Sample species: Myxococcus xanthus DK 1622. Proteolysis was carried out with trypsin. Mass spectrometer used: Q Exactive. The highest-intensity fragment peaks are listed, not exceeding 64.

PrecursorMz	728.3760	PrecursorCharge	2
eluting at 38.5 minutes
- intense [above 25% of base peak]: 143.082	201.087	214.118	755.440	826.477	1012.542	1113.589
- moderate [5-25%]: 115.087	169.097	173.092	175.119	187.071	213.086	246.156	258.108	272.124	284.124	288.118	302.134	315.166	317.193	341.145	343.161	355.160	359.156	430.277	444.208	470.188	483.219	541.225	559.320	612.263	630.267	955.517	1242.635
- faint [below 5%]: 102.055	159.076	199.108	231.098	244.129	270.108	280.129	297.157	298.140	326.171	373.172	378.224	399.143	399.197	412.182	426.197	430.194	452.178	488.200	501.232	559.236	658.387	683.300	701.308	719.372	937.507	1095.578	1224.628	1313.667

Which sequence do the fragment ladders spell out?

The precursor appears at m/z 728.3760 with charge 2+; its neutral mass is 1454.737 Da.

y series, C-terminal end first, starting from the mass of water plus a proton (19.018):
y1 175.119: +156.101 = R
y2 246.156: +71.037 = A
y3 317.193: +71.037 = A
y4 430.277: +113.084 = L/I
y5 559.320: +129.043 = E
y6 658.387: +99.067 = V
y7 755.440: +97.053 = P
y8 826.477: +71.037 = A
y9 955.517: +129.040 = E
y10 1012.542: +57.025 = G
y11 1113.589: +101.047 = T
y12 1242.635: +129.046 = E
y13 1313.667: +71.032 = A
Step from the final y ion to the whole peptide (MH+): 142.08 = a gap consistent with A + A

For the b series, read from the N-terminus and start from a proton (1.007):
b2 143.082: +142.075 = a gap consistent with A + A
b3 214.118: +71.036 = A
b4 343.161: +129.043 = E
b5 444.208: +101.047 = T
b6 501.232: +57.024 = G
b7 630.267: +129.035 = E
b8 701.308: +71.041 = A

Sequence with mass gaps: [gap 142.075]AETGEAPVELAAR. Any L could be I.

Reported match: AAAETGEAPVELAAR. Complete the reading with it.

142.075 = AA (calculated 142.074)
Calculated mass 1454.737 Da; observed 1454.737 Da.

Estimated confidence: 0.99
Explained peaks: y7 755.44, y10 1012.54, y11 1113.59, y8 826.48, b2 143.08, b3 214.12, int(AE) 201.09, y9 955.52, int(AP) 169.10, b4 343.16, a2 115.09, int(AET) 302.13, y4 430.28, a4 315.17, y3 317.19, int(AAE) 272.12, y12 1242.64, int(AE-CO) 173.09, y1 175.12, int(AETG) 359.16, int(AET-H2O) 284.12, int(GEA) 258.11, y5 559.32, int(ETG) 288.12, int(GE) 187.07, b6-H2O 483.22, b5 444.21, int(GEAP) 355.16, y2 246.16, int(ET-H2O) 213.09, b7-H2O 612.26, b7 630.27, b5-H2O 426.20, y7²⁺ 378.22, y13 1313.67, int(AAET) 373.17, b6 501.23, immonium E 102.06, int(TG) 159.08, y12-H2O 1224.63, y6 658.39, int(ET) 231.10, int(EAP) 298.14, b8 701.31, b8-H2O 683.30, int(EAP-H2O) 280.13, y11-H2O 1095.58, y9-H2O 937.51, int(PVE) 326.17, p-H2O²⁺ 719.37, int(ETG-H2O) 270.11